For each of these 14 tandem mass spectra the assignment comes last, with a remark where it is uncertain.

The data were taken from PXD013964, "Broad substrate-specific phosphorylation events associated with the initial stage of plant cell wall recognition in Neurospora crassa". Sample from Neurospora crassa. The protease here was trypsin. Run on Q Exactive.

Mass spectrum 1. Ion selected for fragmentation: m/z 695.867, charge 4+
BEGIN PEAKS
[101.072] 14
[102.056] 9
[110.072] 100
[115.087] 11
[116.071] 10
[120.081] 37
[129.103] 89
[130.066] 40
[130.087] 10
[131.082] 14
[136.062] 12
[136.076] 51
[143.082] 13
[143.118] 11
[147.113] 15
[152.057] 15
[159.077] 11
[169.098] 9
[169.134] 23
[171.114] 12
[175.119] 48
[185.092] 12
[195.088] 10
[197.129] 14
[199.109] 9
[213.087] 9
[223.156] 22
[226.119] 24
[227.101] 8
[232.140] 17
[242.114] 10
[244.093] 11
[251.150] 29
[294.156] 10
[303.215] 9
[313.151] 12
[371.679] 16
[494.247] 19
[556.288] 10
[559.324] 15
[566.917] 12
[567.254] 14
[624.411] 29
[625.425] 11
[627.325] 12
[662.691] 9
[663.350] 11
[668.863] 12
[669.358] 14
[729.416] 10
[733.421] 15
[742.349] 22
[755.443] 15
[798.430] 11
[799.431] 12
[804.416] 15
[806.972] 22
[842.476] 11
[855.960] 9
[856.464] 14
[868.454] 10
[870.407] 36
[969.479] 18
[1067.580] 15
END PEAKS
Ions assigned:
y(1) +R: 175.12
y(5): 559.32
y(7) +PV: 755.44
y(8) +S: 842.48
y(10) +PQ: 1067.58
b(2) +SA: 159.08
b(3)-H2O: 242.11
a(2): 131.08
internal PQS: 313.15
immonium Q: 101.07
immonium H: 110.07
Hits:
1) SATLDAASKRPVIS[Phospho]HVPQSPVPSSIR (0.20)
2) SAT[Phospho]LDAASKRPVISHVPQSPVPSSIR (0.15)
3) S[Phospho]ATLDAASKRPVISHVPQSPVPSSIR (0.15)
4) SATLDAAS[Phospho]KRPVISHVPQSPVPSSIR (0.05)
The peaks do not settle the modification site.

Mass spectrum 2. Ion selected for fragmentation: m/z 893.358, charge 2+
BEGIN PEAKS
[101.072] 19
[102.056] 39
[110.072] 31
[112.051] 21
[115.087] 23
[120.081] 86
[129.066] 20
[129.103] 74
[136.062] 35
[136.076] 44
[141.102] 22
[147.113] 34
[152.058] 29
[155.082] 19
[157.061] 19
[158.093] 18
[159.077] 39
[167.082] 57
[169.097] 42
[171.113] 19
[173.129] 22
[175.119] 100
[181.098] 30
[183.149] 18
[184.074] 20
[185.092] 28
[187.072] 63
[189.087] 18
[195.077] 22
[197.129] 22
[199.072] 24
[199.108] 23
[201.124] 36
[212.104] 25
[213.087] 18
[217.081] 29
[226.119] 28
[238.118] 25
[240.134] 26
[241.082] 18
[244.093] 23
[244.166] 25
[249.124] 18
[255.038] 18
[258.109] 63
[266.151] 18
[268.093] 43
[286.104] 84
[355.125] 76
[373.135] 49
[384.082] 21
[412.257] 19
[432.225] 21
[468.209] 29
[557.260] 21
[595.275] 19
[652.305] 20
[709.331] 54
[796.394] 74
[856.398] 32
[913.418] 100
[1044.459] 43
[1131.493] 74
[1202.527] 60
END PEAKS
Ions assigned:
y(1) +R: 175.12
y(4) +GAE: 432.23
y(6) +GY: 652.31
y(7) +G: 709.33
y(8) +F: 856.40
y(9) +G: 913.42
y(10) +M: 1044.46
y(11) +S: 1131.49
y(12) +A: 1202.53
b(2) +SS[Phospho]: 255.04
b(3) +E: 384.08
y(1)-NH3: 158.09
b(2)-H3PO4: 157.06
b(3)-H3PO4: 286.10
b(4)-H3PO4: 373.14
b(6)-H3PO4: 557.26
internal GAE: 258.11
immonium E: 102.06
immonium F: 120.08
immonium Y: 136.08
Hits:
1) SS[Phospho]ESLASMGFGGYGAER (0.65)
2) S[Phospho]SESLASMGFGGYGAER (0.30)
The peaks do not settle the modification site.
Protein match: Spindle pole body component (NCU04535, Q7RY29); Protein's organism: Neurospora crassa

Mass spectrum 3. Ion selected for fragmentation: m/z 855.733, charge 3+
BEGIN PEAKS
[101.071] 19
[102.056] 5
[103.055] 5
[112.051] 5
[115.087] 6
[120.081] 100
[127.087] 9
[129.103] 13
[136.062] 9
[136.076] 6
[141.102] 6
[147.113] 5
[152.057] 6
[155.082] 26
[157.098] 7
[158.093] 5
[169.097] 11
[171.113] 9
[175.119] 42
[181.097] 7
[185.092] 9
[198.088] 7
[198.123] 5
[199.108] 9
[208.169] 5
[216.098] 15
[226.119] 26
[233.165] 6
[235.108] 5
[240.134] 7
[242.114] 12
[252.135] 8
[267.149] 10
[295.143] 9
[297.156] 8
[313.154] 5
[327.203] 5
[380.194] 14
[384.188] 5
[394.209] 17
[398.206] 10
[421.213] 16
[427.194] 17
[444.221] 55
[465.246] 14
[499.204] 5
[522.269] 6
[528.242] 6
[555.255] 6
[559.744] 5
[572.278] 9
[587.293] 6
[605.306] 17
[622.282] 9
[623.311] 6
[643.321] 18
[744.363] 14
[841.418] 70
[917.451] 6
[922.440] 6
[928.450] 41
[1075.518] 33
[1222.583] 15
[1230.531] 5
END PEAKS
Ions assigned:
y(1) +R: 175.12
y(4) +PGD: 444.22
y(5) +Q: 572.28
y(6) +A: 643.32
y(7) +T: 744.36
y(8) +P: 841.42
y(8)++: 421.21
y(9) +S: 928.45
y(10) +F: 1075.52
y(11) +F: 1222.58
b(2) +GP: 155.08
b(3) +A: 226.12
b(5) +PA: 394.21
b(6) +A: 465.25
b(7) +G: 522.27
y(1)-NH3: 158.09
y(4)-NH3: 427.19
y(5)-NH3: 555.26
y(6)-H2O++: 313.15
b(8)-H3PO4: 605.31
b(11)-H3PO4: 917.45
a(2): 127.09
a(3): 198.12
internal PA-CO: 141.10
internal PS-CO: 157.10
internal PA: 169.10
internal PT-CO: 171.11
internal PT-H2O: 181.10
internal PS: 185.09
internal SQ-H2O: 198.09
internal PT: 199.11
internal SQ: 216.10
internal FS: 235.11
internal APA: 240.13
internal FF-CO: 267.15
internal FF: 295.14
internal AQP: 297.16
internal PTAQ: 398.21
internal PSQSQ: 528.24
immonium Q: 101.07
immonium F: 120.08
Hits:
1) GPAPAAGT[Phospho]PSQSQLFFSPTAQPGDR (0.45)
2) GPAPAAGTPS[Phospho]QSQLFFSPTAQPGDR (0.35)
3) GPAPAAGTPSQS[Phospho]QLFFSPTAQPGDR (0.20)
The peaks do not settle the modification site.
Protein match: CSI2 protein (NCU04160, Q1K7K2); Protein's organism: Neurospora crassa

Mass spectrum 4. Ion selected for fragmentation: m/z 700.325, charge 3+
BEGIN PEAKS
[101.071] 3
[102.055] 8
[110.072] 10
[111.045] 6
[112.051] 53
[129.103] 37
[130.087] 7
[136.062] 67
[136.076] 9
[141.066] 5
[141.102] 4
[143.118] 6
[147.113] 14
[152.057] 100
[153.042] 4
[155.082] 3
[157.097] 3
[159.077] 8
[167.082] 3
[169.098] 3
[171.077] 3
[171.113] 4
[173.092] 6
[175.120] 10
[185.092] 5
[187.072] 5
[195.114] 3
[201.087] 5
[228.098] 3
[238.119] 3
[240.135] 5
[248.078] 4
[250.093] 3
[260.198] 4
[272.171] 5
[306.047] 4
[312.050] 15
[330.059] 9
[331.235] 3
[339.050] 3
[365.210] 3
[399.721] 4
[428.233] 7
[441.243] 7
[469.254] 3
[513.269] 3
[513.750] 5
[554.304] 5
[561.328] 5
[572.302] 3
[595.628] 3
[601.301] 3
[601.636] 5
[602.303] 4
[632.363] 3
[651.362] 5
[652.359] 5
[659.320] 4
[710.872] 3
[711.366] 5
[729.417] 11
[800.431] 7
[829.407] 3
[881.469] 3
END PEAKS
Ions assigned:
y(1) +K: 147.11
y(2) +L: 260.20
y(3) +A: 331.24
y(5) +TE: 561.33
y(6) +A: 632.36
y(7) +P: 729.42
y(7)++: 365.21
b(2) +GE: 187.07
b(5) +KKE: 572.30
b(8) +EGA: 829.41
y(1)-H2O: 129.10
y(1)-NH3: 130.09
y(8)-H3PO4++: 399.72
a(2): 159.08
immonium E: 102.06
Hits:
1) GEKKEEGAEGSTS[Phospho]PATEALK (0.75)
2) GEKKEEGAEGST[Phospho]SPATEALK (0.05)
3) GEKKEEGAEGS[Phospho]TSPATEALK (0.05)
The peaks do not settle the modification site.
Protein match: Grp1p (NCU07735, Q7S8Q6); Protein's organism: Neurospora crassa

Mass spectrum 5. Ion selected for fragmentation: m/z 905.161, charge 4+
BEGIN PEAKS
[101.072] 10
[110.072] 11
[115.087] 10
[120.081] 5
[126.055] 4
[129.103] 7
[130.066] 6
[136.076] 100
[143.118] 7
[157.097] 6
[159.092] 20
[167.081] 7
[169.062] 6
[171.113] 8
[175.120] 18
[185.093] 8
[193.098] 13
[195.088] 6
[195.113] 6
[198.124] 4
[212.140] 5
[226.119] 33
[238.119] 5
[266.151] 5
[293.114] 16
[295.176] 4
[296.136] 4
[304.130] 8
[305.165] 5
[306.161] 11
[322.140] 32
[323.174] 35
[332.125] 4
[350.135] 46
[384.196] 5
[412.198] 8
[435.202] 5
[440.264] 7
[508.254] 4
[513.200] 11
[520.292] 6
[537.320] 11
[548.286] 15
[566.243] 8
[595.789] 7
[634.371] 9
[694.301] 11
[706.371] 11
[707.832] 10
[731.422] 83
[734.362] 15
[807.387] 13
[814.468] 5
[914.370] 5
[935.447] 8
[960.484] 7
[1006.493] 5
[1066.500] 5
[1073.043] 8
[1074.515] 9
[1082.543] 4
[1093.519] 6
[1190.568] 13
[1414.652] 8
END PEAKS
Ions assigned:
y(1) +R: 175.12
y(4) +PPA: 440.26
y(5) +P: 537.32
y(6) +P: 634.37
y(7) +P: 731.42
b(3) +[Acetyl]-SGY: 350.14
b(4) +Y: 513.20
y(5)-NH3: 520.29
y(8)-H3PO4: 814.47
y(21)-H3PO4++: 1073.04
b(2)-H2O: 169.06
b(3)-H2O: 332.13
a(3): 322.14
internal PP: 195.11
internal PQ-CO: 198.12
internal PQ: 226.12
internal PPA: 266.15
internal YE: 293.11
internal PPQ: 323.17
internal PQW: 412.20
internal PPAGGQ: 508.25
internal PPQPQ: 548.29
internal PPQPQW: 734.36
immonium Q: 101.07
immonium H: 110.07
immonium Y: 136.08
immonium W: 159.09
Hits:
1) [Acetyl]-SGYYEPPQPQWPPAGGQVSGWEHQT[Phospho]PPPPPAR (0.75)
2) [Acetyl]-SGYYEPPQPQWPPAGGQVS[Phospho]GWEHQTPPPPPAR (0.10)
The peaks do not settle the modification site.
Protein match: Uncharacterized protein (NCU00541, V5IQL3); Protein's organism: Neurospora crassa

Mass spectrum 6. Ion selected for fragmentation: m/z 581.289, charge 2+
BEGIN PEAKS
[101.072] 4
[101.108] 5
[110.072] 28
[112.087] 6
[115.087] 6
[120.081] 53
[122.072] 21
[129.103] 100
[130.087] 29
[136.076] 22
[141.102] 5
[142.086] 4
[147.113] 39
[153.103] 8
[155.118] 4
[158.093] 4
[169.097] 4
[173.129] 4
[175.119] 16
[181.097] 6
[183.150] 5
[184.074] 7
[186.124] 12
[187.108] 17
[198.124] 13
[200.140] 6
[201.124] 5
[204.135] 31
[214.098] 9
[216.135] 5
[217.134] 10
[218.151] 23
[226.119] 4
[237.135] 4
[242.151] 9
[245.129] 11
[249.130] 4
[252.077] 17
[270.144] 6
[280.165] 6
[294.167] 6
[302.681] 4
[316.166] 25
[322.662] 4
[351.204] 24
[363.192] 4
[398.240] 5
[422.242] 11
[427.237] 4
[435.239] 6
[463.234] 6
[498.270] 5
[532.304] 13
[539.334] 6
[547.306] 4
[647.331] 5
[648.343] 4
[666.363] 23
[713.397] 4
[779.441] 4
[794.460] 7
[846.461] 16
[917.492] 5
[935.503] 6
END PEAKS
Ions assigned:
y(1) +K: 147.11
y(2) +G: 204.14
y(3) +F: 351.20
y(4) +A: 422.24
y(6) +PF: 666.36
y(7) +L: 779.44
b(2) +KS: 216.14
y(1)-H2O: 129.10
y(1)-NH3: 130.09
y(2)-H2O: 186.12
y(2)-NH3: 187.11
y(9)-H3PO4: 935.50
b(2)-H2O: 198.12
b(4)-H3PO4: 398.24
b(7)-H3PO4: 713.40
b(9)-H3PO4: 917.49
a(1): 101.11
prec-H3PO4++: 532.30
internal PFA: 316.17
internal PFAF: 463.23
immonium F: 120.08
Hits:
1) KSS[Phospho]LPFAFGK (0.90)
2) KS[Phospho]SLPFAFGK (0.10)
The peaks do not settle the modification site.
Bonds covered: 7 of 9; Protein match: PH domain-containing protein (NCU00935, Q7SFB2); Protein's organism: Neurospora crassa; Residues the ladder does not order: K1-S2, P5-F6

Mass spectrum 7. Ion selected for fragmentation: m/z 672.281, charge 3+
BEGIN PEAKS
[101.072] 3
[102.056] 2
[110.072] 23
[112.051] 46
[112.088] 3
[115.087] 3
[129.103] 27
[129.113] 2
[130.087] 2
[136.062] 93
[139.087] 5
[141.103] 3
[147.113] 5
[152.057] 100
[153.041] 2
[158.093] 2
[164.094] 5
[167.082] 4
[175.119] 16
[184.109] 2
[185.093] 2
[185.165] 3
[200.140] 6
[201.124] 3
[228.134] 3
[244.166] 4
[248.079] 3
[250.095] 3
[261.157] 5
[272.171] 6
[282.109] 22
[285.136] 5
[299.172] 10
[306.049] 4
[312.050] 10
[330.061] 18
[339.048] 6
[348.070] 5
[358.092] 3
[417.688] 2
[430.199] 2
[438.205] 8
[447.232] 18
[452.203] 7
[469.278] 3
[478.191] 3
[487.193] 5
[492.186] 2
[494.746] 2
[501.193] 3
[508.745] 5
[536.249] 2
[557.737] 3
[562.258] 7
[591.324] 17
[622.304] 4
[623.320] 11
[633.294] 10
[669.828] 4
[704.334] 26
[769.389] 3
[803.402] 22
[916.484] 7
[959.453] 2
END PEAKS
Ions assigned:
y(1) +R: 175.12
y(4) +GQS: 447.23
y(5) +D: 562.26
y(6) +A: 633.29
y(7) +A: 704.33
y(8) +V: 803.40
y(9) +L: 916.48
y(1)-NH3: 158.09
y(13)-H3PO4++: 669.83
y(15)-H3PO4++: 769.39
b(2)-H3PO4: 167.08
b(3)-H3PO4: 282.11
b(9)-H3PO4++: 501.19
b(10)-H3PO4++: 557.74
immonium Q: 101.07
immonium E: 102.06
immonium H: 110.07
immonium R-NH3: 112.09
immonium R: 129.11
Hits:
1) S[Phospho]PDAKS[Phospho]ESHLVAADGQSR (0.55)
2) S[Phospho]PDAKSES[Phospho]HLVAADGQSR (0.45)
The peaks do not settle the modification site.
Protein match: SANT domain-containing protein (NCU10346, V5IN25); Protein's organism: Neurospora crassa

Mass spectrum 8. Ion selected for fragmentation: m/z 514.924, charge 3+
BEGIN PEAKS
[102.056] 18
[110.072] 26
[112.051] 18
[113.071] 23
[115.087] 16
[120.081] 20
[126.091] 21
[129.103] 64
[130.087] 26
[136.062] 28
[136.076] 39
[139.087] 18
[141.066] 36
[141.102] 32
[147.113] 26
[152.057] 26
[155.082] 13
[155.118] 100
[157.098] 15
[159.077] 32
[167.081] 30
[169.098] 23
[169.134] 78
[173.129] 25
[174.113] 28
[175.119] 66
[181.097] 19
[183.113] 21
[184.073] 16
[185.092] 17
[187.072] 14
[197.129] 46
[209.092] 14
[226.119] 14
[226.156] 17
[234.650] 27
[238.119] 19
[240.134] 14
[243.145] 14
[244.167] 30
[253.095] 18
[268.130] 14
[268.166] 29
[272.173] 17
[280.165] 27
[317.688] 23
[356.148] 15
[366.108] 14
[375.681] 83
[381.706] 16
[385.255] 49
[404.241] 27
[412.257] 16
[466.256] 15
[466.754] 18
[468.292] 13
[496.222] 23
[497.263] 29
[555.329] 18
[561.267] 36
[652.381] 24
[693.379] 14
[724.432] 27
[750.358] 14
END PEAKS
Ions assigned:
y(1) +K: 147.11
y(2) +P: 244.17
y(4) +PA: 412.26
y(7) +PSK: 724.43
b(2) +GE: 187.07
y(1)-H2O: 129.10
y(1)-NH3: 130.09
y(2)-H2O: 226.16
y(8)-H3PO4++: 404.24
a(2): 159.08
immonium E: 102.06
Hits:
1) GEPVAPST[Phospho]PSKPAPK (0.80)
2) GEPVAPS[Phospho]TPSKPAPK (0.10)
The peaks do not settle the modification site.
Protein match: Myosin class II heavy chain (NCU09104, Q7SFP6); Protein's organism: Neurospora crassa

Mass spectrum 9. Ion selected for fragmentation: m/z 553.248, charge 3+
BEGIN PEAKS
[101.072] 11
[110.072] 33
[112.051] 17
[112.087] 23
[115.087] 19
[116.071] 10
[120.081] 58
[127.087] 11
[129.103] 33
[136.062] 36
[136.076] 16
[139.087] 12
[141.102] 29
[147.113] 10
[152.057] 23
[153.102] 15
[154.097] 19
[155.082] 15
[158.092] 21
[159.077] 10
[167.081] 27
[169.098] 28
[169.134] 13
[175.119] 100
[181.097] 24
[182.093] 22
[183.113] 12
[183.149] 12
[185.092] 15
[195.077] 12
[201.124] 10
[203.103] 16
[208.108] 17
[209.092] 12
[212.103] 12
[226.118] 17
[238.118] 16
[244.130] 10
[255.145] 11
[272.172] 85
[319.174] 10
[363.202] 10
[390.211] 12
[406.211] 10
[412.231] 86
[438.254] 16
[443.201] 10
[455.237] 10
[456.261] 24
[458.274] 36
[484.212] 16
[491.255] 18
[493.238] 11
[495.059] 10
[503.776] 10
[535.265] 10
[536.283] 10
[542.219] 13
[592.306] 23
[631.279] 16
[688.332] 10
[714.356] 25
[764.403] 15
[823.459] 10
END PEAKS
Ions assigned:
y(1) +R: 175.12
y(4) +PSV: 458.27
b(4): 443.20
b(6) +ST: 631.28
y(1)-NH3: 158.09
immonium R-NH3: 112.09
immonium F: 120.08
Hits:
1) RGNDSTFSS[Phospho]PAPSVR (0.65)
2) RGNDSTFS[Phospho]SPAPSVR (0.25)
The peaks do not settle the modification site.
Protein match: Ca2+-modulated nonselective cation channel polycystin (NCU05386, V5IQY6); Protein's organism: Neurospora crassa

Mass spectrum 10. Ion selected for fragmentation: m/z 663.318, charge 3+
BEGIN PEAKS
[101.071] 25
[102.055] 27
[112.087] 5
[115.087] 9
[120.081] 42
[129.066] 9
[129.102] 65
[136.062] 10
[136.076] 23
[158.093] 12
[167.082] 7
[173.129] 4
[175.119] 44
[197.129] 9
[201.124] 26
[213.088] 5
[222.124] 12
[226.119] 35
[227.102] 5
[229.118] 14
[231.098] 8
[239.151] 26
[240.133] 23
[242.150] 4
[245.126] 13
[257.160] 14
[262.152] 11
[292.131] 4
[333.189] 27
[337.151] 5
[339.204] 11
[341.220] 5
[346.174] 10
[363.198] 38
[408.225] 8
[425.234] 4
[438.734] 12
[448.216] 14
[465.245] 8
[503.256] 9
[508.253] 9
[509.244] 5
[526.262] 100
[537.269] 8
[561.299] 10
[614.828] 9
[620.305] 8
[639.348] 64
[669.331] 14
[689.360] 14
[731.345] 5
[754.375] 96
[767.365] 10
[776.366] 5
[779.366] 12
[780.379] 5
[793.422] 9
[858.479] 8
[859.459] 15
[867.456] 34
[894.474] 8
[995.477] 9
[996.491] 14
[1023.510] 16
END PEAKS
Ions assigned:
y(1) +R: 175.12
y(2) +S: 262.15
y(3) +T: 363.20
y(4) +Y: 526.26
y(5) +I: 639.35
y(6) +D: 754.38
y(7) +I: 867.46
y(8) +E: 996.49
b(2) +KQ: 257.16
y(1)-NH3: 158.09
y(2)-NH3: 245.13
y(3)-NH3: 346.17
y(4)-H2O: 508.25
y(4)-NH3: 509.24
y(7)-H2O++: 425.23
b(2)-H2O: 239.15
b(2)-NH3: 240.13
b(2)-H2O++: 120.08
b(4)-NH3: 465.25
b(7)-H3PO4: 793.42
b(8)-H3PO4: 894.47
b(9)-H3PO4: 1023.51
internal ID-CO: 201.12
internal ET-H2O: 213.09
internal QP: 226.12
internal ID: 229.12
internal ET: 231.10
internal QL: 242.15
internal PQL: 339.20
immonium Q: 101.07
immonium E: 102.06
immonium R-NH3: 112.09
immonium Y: 136.08
Hits:
1) KQPQLS[Phospho]ETEIDIYTSR (0.85)
2) KQPQLSET[Phospho]EIDIYTSR (0.15)
The peaks do not settle the modification site.
Bonds covered: 9 of 15; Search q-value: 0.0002; Protein match: DUF8035 domain-containing protein (NCU00627, Q7SI25); Protein's organism: Neurospora crassa; Residues the ladder does not order: K1-Q2, P3-T8

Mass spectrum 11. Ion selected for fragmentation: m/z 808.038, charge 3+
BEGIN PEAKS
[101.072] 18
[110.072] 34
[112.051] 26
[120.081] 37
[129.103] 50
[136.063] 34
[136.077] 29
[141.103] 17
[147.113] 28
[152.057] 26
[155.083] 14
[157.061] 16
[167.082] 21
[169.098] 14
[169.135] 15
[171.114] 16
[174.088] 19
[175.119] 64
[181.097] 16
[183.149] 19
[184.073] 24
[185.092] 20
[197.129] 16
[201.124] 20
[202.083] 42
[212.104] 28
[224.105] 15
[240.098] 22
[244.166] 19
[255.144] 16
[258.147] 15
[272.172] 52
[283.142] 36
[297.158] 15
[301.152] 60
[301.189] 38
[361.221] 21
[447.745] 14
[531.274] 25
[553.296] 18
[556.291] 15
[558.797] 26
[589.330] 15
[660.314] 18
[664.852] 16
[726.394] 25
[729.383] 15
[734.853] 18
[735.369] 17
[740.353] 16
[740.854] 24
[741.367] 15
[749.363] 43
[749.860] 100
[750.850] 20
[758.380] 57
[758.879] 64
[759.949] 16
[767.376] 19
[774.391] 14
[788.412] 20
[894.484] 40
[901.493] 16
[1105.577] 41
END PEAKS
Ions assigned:
y(1) +R: 175.12
y(3) +VS: 361.22
y(5) +LD: 589.33
y(6) +H: 726.39
y(8) +PA: 894.48
y(8)++: 447.75
y(10) +PN: 1105.58
y(10)++: 553.30
b(2) +NS: 202.08
b(3) +V: 301.15
b(2)-H2O: 184.07
b(3)-H2O: 283.14
a(2): 174.09
immonium H: 110.07
immonium Y: 136.08
Hits:
1) NSVLSNYSS[Phospho]PSTPNPAHLDVSR (0.30)
2) NSVLSNYSSPST[Phospho]PNPAHLDVSR (0.25)
3) NSVLSNYS[Phospho]SPSTPNPAHLDVSR (0.10)
4) NSVLSNYSSPS[Phospho]TPNPAHLDVSR (0.10)
The peaks do not settle the modification site.

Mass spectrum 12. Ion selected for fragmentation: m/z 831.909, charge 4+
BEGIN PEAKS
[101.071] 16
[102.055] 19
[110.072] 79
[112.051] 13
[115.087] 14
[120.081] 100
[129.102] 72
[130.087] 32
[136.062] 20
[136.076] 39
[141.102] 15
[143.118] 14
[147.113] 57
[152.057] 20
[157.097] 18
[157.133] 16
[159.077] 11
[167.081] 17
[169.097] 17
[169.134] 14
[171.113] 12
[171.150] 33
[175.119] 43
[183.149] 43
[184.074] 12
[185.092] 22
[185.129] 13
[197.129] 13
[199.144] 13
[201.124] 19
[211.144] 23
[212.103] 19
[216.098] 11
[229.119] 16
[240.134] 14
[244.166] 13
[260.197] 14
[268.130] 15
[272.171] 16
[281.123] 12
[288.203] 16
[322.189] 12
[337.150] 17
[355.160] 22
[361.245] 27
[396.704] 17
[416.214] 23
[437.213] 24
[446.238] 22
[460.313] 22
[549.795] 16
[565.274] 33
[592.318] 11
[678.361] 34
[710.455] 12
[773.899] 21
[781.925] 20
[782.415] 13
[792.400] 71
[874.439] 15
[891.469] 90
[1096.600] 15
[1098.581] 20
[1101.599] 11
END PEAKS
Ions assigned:
y(1) +K: 147.11
y(2) +L: 260.20
y(3) +T: 361.25
y(4) +V: 460.31
y(6) +HI: 710.46
y(10): 1096.60
b(4): 437.21
b(5) +Q: 565.27
b(6) +L: 678.36
b(7) +N: 792.40
b(7)++: 396.70
b(8) +V: 891.47
b(8)++: 446.24
b(10) +PL: 1101.60
y(1)-H2O: 129.10
y(1)-NH3: 130.09
b(8)-NH3: 874.44
a(2): 159.08
internal PS-CO: 157.10
internal AL-CO: 157.13
internal PS-H2O: 167.08
internal VP-CO: 169.13
internal PL-CO: 183.15
internal PS: 185.09
internal AL: 185.13
internal VP: 197.13
internal VT: 201.12
internal PL: 211.14
internal PN: 212.10
internal NT: 216.10
internal ALH: 322.19
immonium Q: 101.07
immonium E: 102.06
immonium H: 110.07
immonium F: 120.08
Hits:
1) DALHQLNVPLPSTS[Phospho]PNTSFEGDVDHIVTLK (0.45)
2) DALHQLNVPLPS[Phospho]TSPNTSFEGDVDHIVTLK (0.20)
3) DALHQLNVPLPSTSPNTS[Phospho]FEGDVDHIVTLK (0.10)
4) DALHQLNVPLPST[Phospho]SPNTSFEGDVDHIVTLK (0.10)
The peaks do not settle the modification site.
Protein match: non-specific serine/threonine protein kinase (un-1, V5IPR0); Protein's organism: Neurospora crassa

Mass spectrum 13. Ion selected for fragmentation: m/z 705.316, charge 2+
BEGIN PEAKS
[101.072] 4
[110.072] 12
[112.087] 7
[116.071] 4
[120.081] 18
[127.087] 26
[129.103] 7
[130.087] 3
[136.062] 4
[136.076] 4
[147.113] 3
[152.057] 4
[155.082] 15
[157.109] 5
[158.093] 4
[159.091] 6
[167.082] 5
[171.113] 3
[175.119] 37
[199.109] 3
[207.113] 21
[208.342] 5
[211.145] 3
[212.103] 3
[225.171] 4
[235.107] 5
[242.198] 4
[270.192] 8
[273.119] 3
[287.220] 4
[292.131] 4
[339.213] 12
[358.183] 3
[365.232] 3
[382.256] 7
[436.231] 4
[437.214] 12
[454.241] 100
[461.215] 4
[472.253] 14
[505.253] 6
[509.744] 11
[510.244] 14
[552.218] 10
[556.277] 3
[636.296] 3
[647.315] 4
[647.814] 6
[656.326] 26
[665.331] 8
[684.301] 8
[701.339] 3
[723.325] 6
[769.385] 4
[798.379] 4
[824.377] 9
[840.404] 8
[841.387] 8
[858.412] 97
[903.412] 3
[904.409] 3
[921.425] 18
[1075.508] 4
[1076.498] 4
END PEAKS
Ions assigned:
y(1) +R: 175.12
y(7): 858.41
b(2) +RL: 270.19
b(4) +S[Phospho]D: 552.22
y(1)-H2O: 157.11
y(1)-NH3: 158.09
y(2)-NH3: 273.12
y(7)-H2O: 840.40
y(7)-NH3: 841.39
b(3)-H3PO4: 339.21
b(4)-H3PO4: 454.24
a(2): 242.20
prec-H3PO4++: 656.33
internal PT-CO: 171.11
internal PT: 199.11
internal PPTSWD: 684.30
immonium R-NH3: 112.09
immonium W: 159.09
Hits:
1) RLS[Phospho]DPPTSWDR (0.90)
Bonds covered: 3 of 10; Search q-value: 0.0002; Protein match: SH3 domain-containing protein (NCU03113, Q7SFY1); Protein's organism: Neurospora crassa; Residues the ladder does not order: R1-L2, S3-D4, P5-D10

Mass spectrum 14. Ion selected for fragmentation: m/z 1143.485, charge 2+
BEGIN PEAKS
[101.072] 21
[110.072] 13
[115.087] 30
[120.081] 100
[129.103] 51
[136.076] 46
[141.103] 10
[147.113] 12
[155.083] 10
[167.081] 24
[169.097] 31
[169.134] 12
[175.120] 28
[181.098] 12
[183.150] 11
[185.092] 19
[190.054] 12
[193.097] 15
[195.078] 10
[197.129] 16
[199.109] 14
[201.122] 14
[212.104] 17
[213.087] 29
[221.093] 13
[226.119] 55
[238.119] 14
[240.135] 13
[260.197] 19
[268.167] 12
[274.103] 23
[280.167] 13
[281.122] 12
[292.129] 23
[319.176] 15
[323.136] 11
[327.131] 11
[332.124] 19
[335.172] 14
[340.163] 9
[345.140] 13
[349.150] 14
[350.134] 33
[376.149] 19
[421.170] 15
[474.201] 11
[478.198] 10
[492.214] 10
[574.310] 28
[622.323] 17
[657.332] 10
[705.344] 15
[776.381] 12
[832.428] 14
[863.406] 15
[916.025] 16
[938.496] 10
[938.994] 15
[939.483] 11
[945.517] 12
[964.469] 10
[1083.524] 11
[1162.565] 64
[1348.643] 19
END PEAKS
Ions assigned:
y(2) +KL: 260.20
b(3) +FSD: 350.13
b(4) +A: 421.17
b(5) +A: 492.21
y(6)-H3PO4: 574.31
y(7)-H3PO4: 705.34
y(8)-H3PO4: 776.38
y(9)-H3PO4: 863.41
y(10)-H3PO4: 964.47
y(12)-H3PO4: 1162.57
y(13)-H3PO4: 1348.64
b(3)-H2O: 332.12
b(5)-H2O: 474.20
internal SDA: 274.10
internal AGY: 292.13
internal SDAA: 345.14
internal GYQ: 349.15
immonium Q: 101.07
immonium F: 120.08
immonium Y: 136.08
Hits:
1) FSDAAGYQWPTTSAMGS[Phospho]GMKL (0.99)
Bonds covered: 4 of 20; Protein match: Glucose-6-phosphate 1-dehydrogenase (NCU09111, Q7RV86); Protein's organism: Neurospora crassa; Residues the ladder does not order: F1-D3, G6-M19, K20-L21